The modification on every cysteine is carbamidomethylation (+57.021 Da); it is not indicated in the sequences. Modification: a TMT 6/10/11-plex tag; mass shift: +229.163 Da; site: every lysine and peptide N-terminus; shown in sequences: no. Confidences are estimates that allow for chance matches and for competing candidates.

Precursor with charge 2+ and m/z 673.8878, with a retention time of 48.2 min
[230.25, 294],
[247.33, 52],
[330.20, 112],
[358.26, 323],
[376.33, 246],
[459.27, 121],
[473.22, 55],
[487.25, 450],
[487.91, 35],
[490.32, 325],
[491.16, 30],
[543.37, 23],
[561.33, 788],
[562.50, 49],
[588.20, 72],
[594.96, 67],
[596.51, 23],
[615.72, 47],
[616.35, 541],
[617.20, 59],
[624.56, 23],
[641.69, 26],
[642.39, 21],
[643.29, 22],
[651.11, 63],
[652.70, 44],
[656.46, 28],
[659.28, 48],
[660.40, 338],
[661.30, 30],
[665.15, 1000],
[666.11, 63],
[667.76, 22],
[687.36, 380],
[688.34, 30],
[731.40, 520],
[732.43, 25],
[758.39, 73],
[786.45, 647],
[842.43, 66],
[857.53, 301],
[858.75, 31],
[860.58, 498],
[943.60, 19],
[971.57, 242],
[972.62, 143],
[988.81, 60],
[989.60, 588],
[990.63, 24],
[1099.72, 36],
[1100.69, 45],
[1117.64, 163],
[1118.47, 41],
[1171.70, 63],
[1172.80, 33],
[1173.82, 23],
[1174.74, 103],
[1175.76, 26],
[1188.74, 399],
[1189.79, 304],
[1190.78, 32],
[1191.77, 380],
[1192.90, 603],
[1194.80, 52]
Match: QEEAVANK
P(correct): 0.99
Elemental formula: C52[13C]8H101N13[15N]2O19; Monoisotopic mass: 1345.7607 Da; Precursor mass error: +0.2 ppm; Backbone bonds with an ion: 7 of 7; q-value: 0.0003; From protein: Ribonuclease TUDOR 1 (PAPYR_394, A0ABQ8UVL2); Position in protein: 880-887; Order not fixed by the main ion series: none
Annotation:
376.33  y1
490.32  y2
561.33  y3
660.40  y4
731.40  y5
860.58  y6
989.60  y7
358.26  b1
487.25  b2
616.35  b3
687.36  b4
786.45  b5
857.53  b6
971.57  b7
473.22  y2-NH3
543.37  y3-H2O
842.43  y6-H2O
330.20  a1
459.27  a2
943.60  a7
665.15  precursor-H2O 2+
491.16  y2 M+1
562.50  y3 M+1
617.20  b3 M+1
661.30  y4 M+1
688.34  b4 M+1
732.43  y5 M+1
972.62  b7 M+1
990.63  y7 M+1

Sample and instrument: Species: Paratrimastix pyriformis. Conditions of this sample: material: cells; tmt channels: differential centrifugation subcellular fractions (LOPIT). Digested with trypsin. MS/MS on Orbitrap Fusion, fragmentation by CID. The fragment scans are low resolution (about ±0.5 m/z).